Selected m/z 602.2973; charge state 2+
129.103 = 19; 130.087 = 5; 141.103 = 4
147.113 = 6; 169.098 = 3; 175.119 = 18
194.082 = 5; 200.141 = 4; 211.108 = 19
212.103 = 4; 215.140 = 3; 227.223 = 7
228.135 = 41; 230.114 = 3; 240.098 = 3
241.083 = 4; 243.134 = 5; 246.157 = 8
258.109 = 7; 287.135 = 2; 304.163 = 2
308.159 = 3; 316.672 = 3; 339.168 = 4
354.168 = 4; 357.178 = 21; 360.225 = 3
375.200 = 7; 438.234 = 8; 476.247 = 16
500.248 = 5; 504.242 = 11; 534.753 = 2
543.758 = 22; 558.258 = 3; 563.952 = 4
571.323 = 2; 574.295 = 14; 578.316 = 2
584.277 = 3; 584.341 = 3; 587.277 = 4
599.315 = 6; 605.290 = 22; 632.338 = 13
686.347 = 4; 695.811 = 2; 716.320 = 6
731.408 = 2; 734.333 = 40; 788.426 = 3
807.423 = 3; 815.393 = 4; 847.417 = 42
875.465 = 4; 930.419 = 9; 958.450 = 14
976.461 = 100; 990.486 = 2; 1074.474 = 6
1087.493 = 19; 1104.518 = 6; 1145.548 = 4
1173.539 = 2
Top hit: VQELEETAER - near certain
Modified residues: none | Matched intensity: 68% | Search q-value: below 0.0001 | Protein: Ribosome-binding protein 1a (rrbp1a, B8A4D7) | Taxon: Danio rerio | Observed mass: 1202.580 Da
What each peak is: y1 = 175.119; y2 = 304.163; y3 = 375.200; y4 = 476.247; y5 = 605.290; y6 = 734.333; y7 = 847.417; y8 = 976.461; y9 = 1104.518; b2 = 228.135; b3 = 357.178; y2-NH3 = 287.135; y5-H2O = 587.277; y6-H2O = 716.320; y8-H2O = 958.450; y9-NH3 = 1087.493; y9-H2O++ = 543.758; b2-NH3 = 211.108; b3-H2O = 339.168; a2 = 200.141; internal-EL-CO = 215.140; internal-QE-CO = 230.114; internal-QE-H2O = 240.098; internal-EL = 243.134; internal-QE = 258.109

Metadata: The sample originates from Danio rerio. Cleavage enzyme: trypsin. Frag. method: HCD.